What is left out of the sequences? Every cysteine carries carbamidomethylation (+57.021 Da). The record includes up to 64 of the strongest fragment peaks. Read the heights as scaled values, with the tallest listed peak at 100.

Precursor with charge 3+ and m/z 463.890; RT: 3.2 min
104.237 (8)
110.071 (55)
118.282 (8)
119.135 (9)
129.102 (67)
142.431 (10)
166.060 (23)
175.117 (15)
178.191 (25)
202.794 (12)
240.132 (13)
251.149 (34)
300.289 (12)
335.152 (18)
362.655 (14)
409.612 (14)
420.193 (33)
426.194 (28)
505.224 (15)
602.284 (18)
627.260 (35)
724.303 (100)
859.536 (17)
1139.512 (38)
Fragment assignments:
175.117,y1
335.152,y2
627.260,y4
724.303,y5
362.655,y5(2+)
1139.512,y9
426.194,y10(3+)
251.149,b2
110.071,immonium H
Sequences that fit:
1) IHTGEKPYECR, 80%
2) LHTGEKPYECR, 20%
Leucine and isoleucine cannot be told apart here.

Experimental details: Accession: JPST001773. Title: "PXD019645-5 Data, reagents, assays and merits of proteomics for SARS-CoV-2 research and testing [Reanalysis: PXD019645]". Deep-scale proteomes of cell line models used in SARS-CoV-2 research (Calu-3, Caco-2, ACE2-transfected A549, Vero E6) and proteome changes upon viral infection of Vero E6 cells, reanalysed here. Peptides were generated by digestion with trypsin. Instrument: Orbitrap Fusion Lumos.